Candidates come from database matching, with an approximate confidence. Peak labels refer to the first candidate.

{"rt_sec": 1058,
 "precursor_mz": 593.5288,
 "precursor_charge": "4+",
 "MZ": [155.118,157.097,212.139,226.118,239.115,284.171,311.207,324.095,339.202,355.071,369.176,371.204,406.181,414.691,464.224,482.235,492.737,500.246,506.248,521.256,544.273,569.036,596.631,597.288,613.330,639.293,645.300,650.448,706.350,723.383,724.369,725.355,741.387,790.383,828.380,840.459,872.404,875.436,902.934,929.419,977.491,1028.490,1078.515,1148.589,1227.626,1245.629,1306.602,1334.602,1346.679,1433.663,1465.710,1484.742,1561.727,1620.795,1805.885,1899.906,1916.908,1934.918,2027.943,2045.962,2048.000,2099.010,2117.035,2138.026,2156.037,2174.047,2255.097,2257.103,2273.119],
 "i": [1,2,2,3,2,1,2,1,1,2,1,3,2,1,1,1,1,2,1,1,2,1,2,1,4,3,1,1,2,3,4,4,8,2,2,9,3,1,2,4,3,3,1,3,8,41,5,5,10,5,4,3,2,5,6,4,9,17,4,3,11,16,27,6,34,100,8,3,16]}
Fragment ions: 284.171 y2 +HK, 371.204 y3 +S, 500.246 y4 +E, 613.330 y5 +I, 741.387 y6 +Q, 840.459 y7 +V, 1148.589 y11, 1245.629 y12 +P, 1346.679 y13 +T, 1620.795 y15 +HH, 1805.885 y17 +NA, 1934.918 y18 +E, 2048.000 y19 +L, 157.097 b2 +VG, 324.095 b3 +S(+79.97), 482.235 y4-H2O, 723.383 y6-H2O, 724.369 y6-NH3, 1227.626 y12-H2O, 1916.908 y18-H2O, 2117.035 y20-H3PO4, 2174.047 y21-H3PO4, 226.118 b3-H3PO4, 339.202 b4-H3PO4, 790.383 b8-H3PO4, 464.224 b9-H3PO4 2+, 1028.490 b10-H3PO4, 1433.663 b15-H3PO4, 569.036 p-H3PO4 4+, 239.115 int. HT, 406.181 int. PGGGH
Top candidate: VGS(+79.97)LENAHHTPGGGHVQIESHK
Estimated confidence: 0.99
Alternative assignments: none close
PTMs: phosphorylation on S3
Bond coverage: 14 of 21
From protein: Microtubule-associated protein (LOC113108378, A0A6P6Q501)
Residues the ladder does not order: V1-G2, N6-A7, G12-H15, H21-K22

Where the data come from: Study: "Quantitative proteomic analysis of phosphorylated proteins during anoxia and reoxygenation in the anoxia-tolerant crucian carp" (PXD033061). Sample organism: Carassius carassius. Conditions of this sample: material: brain; extract: phosphopeptides (TiO2 enrichment). Proteolysis was carried out with trypsin. The data come from Q Exactive.